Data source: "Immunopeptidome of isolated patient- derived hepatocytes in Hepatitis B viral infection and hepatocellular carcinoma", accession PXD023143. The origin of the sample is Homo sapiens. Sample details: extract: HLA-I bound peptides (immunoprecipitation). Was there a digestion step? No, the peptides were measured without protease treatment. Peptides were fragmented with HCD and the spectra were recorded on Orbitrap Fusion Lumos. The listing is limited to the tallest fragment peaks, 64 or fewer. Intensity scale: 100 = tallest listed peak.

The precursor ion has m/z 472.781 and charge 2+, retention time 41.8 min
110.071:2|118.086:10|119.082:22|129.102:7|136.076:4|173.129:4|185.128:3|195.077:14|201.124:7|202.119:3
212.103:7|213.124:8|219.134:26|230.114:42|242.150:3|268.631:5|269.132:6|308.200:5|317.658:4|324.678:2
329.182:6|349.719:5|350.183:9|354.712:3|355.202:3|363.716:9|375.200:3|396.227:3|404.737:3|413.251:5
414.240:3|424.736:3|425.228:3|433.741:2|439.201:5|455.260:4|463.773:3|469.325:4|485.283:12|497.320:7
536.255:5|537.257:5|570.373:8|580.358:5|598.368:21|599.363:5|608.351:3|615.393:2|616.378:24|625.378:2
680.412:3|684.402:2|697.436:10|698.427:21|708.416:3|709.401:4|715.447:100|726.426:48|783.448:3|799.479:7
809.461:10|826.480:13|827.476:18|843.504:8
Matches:
- TQVRIQTV	99%
Mods: none | Monoisotopic mass: 943.5451 Da | Share of listed intensity explained: 73% | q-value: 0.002 | Source protein: Nuclear factor related to kappa-B-binding protein (NFRKB, Q6P4R8) | Location: 1257-1264 | Taxon: Homo sapiens | Precursor neutral mass: 943.547 Da
Identified fragments:
118.09,y1
201.12,y2-H2O
202.12,a2
212.10,b2-H2O
219.13,y2
230.11,b2
242.15,int(IQ)
329.18,b3
354.71,b6-H2O++
355.20,b6-NH3++
363.72,b6++
413.25,y7-H2O++
414.24,b7++
463.77,p-H2O++
485.28,b4
497.32,int(QVRI)
570.37,a5
580.36,b5-H2O
598.37,b5
616.38,y5
697.44,y6-H2O
698.43,y6-NH3
708.42,b6-H2O
709.40,b6-NH3
715.45,y6
726.43,b6
799.48,a7
809.46,b7-H2O
826.48,y7-NH3
827.48,b7
843.50,y7